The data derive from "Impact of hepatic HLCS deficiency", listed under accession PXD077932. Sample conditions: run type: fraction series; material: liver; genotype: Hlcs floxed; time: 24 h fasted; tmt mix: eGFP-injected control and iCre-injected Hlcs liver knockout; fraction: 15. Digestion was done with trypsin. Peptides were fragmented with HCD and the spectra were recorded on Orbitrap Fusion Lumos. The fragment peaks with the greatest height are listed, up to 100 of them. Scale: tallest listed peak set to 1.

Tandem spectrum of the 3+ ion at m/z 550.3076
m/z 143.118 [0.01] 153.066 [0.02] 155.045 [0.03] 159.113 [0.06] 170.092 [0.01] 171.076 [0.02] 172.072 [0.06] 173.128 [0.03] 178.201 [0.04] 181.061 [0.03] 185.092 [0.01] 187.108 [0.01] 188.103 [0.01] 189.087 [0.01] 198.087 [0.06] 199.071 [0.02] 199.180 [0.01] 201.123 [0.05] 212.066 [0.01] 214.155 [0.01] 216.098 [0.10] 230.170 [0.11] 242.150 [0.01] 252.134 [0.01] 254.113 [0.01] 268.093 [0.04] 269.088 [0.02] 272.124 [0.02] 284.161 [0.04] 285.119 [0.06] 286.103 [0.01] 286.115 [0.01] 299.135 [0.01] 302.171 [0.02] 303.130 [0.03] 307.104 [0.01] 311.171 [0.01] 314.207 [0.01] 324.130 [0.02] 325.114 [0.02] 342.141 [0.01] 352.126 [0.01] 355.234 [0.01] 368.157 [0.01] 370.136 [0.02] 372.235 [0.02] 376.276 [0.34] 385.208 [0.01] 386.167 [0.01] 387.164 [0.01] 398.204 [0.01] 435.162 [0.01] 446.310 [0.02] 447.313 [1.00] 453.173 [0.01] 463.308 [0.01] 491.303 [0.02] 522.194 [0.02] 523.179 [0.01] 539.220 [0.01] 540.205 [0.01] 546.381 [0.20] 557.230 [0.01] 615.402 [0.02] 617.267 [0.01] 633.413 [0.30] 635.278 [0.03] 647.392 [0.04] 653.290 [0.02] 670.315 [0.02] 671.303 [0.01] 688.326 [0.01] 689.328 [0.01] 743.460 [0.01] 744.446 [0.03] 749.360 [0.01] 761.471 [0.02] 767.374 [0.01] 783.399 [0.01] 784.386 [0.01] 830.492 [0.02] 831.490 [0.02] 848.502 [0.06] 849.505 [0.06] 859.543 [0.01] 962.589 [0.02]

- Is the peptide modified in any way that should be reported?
  Yes, the peptide has a TMT 6/10/11-plex tag on K14.

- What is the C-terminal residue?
  Lysine [K].

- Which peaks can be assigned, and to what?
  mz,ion
447.313,y2
376.276,y1
633.413,y4
546.381,y3
230.170,tag ion
216.098,internal NT
285.119,internal SQS-H2O
172.072,b2
159.113,internal SV-CO
849.505,y6 13C
848.502,y6
198.087,internal NT-H2O
201.123,internal SL
284.161,internal TSL-H2O
173.128,internal SL-CO
744.446,y5-NH3
155.045,b2-NH3
303.130,internal SQS
269.088,b3-NH3
370.136,b4-NH3
761.471,y5
171.076,internal TS-H2O
670.315,b7-H2O
615.402,y4-H2O
302.171,internal TSL
830.492,y6-H2O
372.235,y5-H2O(2+)
671.303,b7-NH3
188.103,internal NT-CO
743.460,y5-H2O
286.115,b3
187.108,internal SV
314.207,internal SLL
784.386,b8-NH3
387.164,b4
688.326,b7
783.399,b8-H2O
557.230,b6-H2O
189.087,internal TS

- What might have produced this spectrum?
  #1 GNNTTSLLSQSVAK(+229.16) | near certain, 99%

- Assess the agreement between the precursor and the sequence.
  The calculated m/z comes out at 550.3071, for an error of +0.9 ppm.

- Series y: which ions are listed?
  y1, y2, y3, y4, y5 and y6.